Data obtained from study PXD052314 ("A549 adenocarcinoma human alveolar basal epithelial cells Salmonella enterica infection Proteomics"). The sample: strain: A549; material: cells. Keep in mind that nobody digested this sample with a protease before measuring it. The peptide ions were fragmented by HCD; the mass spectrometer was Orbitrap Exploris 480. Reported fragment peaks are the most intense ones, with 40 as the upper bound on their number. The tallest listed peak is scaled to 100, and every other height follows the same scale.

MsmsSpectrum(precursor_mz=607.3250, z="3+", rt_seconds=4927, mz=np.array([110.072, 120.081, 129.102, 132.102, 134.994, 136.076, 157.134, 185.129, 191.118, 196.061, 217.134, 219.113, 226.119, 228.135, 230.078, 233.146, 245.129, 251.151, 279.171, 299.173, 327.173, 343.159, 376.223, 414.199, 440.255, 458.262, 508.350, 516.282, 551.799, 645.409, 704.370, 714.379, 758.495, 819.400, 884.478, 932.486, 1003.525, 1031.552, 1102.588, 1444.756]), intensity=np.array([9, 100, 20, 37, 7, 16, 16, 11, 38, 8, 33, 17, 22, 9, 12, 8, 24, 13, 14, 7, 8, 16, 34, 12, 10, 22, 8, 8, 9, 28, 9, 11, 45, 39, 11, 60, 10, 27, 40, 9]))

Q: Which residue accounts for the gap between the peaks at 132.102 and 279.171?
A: The difference is 147.069, which corresponds to phenylalanine (F), residue mass 147.068.

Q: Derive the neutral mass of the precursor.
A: Neutral mass = 3 × (m/z − 1.00728) = 1818.953 Da.

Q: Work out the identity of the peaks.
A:
132.102	y1
279.171	y2
376.223	y3
219.113	b2
704.370	b7
819.400	b8
932.486	b9
1031.552	b10
516.282	b10^2+
1102.588	b11
551.799	b11^2+
1444.756	b14
191.118	a2
157.134	internal AI-28
185.129	internal AI
217.134	internal PF-28
228.135	internal IN
230.078	internal ND
245.129	internal PF
299.173	internal AIN
343.159	internal IND
414.199	internal AIND
120.081	F immonium

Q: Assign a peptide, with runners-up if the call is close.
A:
- AFNSGKVDIVAINDPFI (confidence 99%)

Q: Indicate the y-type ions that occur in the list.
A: y1, y2 and y3.

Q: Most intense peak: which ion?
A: m/z 120.081 is F immonium: the immonium ion of phenylalanine.

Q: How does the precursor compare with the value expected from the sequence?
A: Using the theoretical m/z of 607.3245, one obtains an error of +0.9 ppm.